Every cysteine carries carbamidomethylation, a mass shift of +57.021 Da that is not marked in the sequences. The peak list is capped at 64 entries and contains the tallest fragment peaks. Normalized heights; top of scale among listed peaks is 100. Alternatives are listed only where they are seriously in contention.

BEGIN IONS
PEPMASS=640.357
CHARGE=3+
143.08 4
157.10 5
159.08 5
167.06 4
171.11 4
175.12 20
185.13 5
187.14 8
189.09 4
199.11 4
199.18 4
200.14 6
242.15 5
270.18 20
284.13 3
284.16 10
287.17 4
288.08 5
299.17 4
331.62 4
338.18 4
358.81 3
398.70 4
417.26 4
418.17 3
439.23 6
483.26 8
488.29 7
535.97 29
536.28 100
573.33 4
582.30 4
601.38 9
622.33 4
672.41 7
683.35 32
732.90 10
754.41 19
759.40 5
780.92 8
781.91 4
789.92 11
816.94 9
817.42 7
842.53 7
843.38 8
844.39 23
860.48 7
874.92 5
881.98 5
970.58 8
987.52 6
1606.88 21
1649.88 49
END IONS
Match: GVIAASAGNHAQGLALAAK[Carbamyl]R
Confidence in the match: fairly confident
Close rivals: none
Calculated mass: 1918.0497 Da; Share of listed intensity explained: 35%; Precursor neutral mass: 1918.049 Da
Marked peaks: 1649.88 = y17, 175.12 = y1, 270.18 = b3, 754.41 = y15²⁺, 789.92 = y16²⁺, 601.38 = y5, 816.94 = y17-NH3²⁺, 970.58 = y9, 780.92 = y16-H2O²⁺, 672.41 = y6, 842.53 = y8, 488.29 = y4, 157.10 = b2, 881.98 = y18²⁺, 242.15 = int. GLA, 299.17 = int. QGL, 417.26 = y3

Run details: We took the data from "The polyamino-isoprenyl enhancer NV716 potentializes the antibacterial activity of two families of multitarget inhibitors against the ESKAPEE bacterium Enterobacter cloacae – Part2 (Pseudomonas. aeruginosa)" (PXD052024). Taxonomy: Pseudomonas aeruginosa BWHPSA046. Target proteins of the cyclophostin/cyclipostin analog inhibitor probe CyC32yne were captured from a total lysate of Pseudomonas aeruginosa PAO1 by click-chemistry activity-based protein profiling. Probe-treated lysate was compared with a DMSO control lysate by label-free proteomics. Sample details: strain: PAO1; material: total cell lysate; extract: streptavidin enrichment of desthiobiotin-clicked proteins. The enzyme used for digestion was trypsin. For these measurements the instrument was Q Exactive Plus. Peaks come from MaxQuant's processed lists, in which most multiply charged fragments are given as 1+.